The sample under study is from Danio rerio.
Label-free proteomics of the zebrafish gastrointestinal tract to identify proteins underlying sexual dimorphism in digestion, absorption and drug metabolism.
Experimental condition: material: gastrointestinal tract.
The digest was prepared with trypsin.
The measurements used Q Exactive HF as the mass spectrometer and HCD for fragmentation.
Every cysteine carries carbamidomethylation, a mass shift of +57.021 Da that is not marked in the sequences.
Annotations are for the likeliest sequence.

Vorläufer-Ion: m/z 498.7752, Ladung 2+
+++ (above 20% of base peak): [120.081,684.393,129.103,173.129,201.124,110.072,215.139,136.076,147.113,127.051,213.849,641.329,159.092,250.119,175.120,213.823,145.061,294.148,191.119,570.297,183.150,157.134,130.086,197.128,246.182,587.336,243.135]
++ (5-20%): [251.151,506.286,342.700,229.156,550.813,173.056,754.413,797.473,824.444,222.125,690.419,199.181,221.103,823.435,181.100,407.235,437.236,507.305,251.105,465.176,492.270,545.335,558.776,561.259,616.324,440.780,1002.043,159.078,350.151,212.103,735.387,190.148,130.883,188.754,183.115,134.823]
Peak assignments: {"147.113": "y1", "294.148": "y2", "407.235": "y3", "570.297": "y4", "641.329": "y5", "754.413": "y6", "243.135": "b2", "129.103": "y1-H2O", "130.086": "y1-NH3", "690.419": "y6-CH4SO", "215.139": "a2", "136.076": "Imm-Y"}
What it could be:
#1 ELLAYIM[Oxidation]K (secure, 99%)
Modifications: oxidation on M7
Calculated mass: 995.5362 Da
Error: -0.3 ppm
Share of listed intensity explained: 25%
Organism: Danio rerio
Measured neutral mass: 995.536 Da
Stretches of unproven order: E1-L2